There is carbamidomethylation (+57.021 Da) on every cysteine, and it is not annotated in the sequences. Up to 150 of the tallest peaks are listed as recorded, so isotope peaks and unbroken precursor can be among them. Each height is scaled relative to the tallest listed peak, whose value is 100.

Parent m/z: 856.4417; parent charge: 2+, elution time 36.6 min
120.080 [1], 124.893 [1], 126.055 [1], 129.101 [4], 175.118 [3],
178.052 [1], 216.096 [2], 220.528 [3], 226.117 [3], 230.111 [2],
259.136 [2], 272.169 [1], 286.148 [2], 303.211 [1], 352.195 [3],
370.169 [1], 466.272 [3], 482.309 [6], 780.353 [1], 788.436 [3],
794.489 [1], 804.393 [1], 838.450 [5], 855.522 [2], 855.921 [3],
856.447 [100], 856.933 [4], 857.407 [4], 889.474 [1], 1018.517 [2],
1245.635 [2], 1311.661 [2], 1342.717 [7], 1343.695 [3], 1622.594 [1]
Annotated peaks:
y1+ 175.118
y2+ 272.169
y4+ 466.272
y7+ 788.436
y8+ 889.474
y9+ 1018.517
y11+ 1245.635
y12+ 1342.717
b4+ 370.169
y3-NH3+ 352.195
y15-NH3++ 804.393
Rank 1: SGPQPNLETPPQPPPR
ID confidence: 99%
Mods: none
Molecular formula: C75H118N22O24
Calculated mass: 1710.8689 Da
Precursor error: -0.1 ppm
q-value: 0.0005
From protein: Synaptojanin-1 (SYNJ1, O43426)
Termini: one end was not made by the enzyme
Residues whose order the peaks leave open: S1-Q4, N6-L7, P10-Q12

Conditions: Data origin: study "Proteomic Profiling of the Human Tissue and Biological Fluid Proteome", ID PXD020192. The sample derives from Homo sapiens. Digestion protease: trypsin. MS instrument: Q Exactive HF | fragmentation: HCD.